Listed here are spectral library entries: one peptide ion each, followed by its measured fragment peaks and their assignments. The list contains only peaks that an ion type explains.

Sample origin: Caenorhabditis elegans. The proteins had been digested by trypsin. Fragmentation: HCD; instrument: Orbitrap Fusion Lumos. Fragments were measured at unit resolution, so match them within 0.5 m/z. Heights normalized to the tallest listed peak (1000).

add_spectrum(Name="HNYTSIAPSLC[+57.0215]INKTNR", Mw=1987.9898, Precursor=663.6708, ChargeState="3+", mz=[252.2, 510.0, 518.3, 528.3, 602.0, 632.4, 637.5, 658.0, 698.4, 716.4, 737.5, 745.4, 787.4, 788.3, 869.3, 905.4, 926.7, 1202.7, 1273.8], intensity=[484, 386, 233, 240, 1000, 471, 421, 547, 224, 293, 239, 331, 718, 437, 358, 522, 448, 943, 212], label=["b2", "y8 2+", "y4", "b14-H2O 3+ or b14-NH3 3+", "y10 2+", "y5", "y11 2+", "p-H2O 3+", "b6-H2O", "b6", "y13 2+", "y6", "b7", "b7 13C", "y15 2+", "y7", "y16 2+", "y10", "y11"])
Confidence in the match: 99%

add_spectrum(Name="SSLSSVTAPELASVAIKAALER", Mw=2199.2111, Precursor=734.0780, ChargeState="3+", mz=[288.1, 375.3, 559.4, 621.3, 728.2, 769.9, 820.6, 870.0, 913.5, 957.2, 970.5, 1057.7, 1128.7], intensity=[116, 156, 102, 142, 124, 344, 1000, 171, 400, 360, 142, 200, 159], label=["b3", "b4", "y5", "y12 2+", "p-H2O 3+", "y15 2+", "y16 2+", "y17 2+", "y18 2+", "y19 2+", "y9", "y10", "y11"])
Confidence in the match: 99%

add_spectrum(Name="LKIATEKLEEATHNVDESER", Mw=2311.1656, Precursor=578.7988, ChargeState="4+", mz=[242.2, 355.3, 493.5, 520.3, 527.3, 630.0, 635.4, 653.6, 656.4, 691.4, 708.7, 734.1, 765.3, 829.3, 848.4, 944.3, 985.4], intensity=[139, 64, 82, 58, 81, 171, 151, 453, 34, 1000, 121, 271, 163, 98, 98, 90, 28], label=["b2", "b3", "y8 2+", "y4", "b5", "y16 3+", "y5", "y17 3+", "b6", "y18 3+", "y12 2+", "y19 3+ or y6", "y13 2+", "y14 2+", "y7", "y16 2+", "y8"])
Confidence in the match: 99%

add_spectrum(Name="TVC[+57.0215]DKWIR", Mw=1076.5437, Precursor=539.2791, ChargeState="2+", mz=[201.0, 288.1, 359.1, 439.3, 474.3, 488.9, 602.4, 717.4, 877.5, 878.5], intensity=[164, 41, 80, 549, 182, 225, 228, 196, 1000, 61], label=["b2", "y2", "y5 2+", "y6 2+", "y3", "y7 2+", "y4", "y5", "y6", "y6 13C"])
Confidence in the match: 99%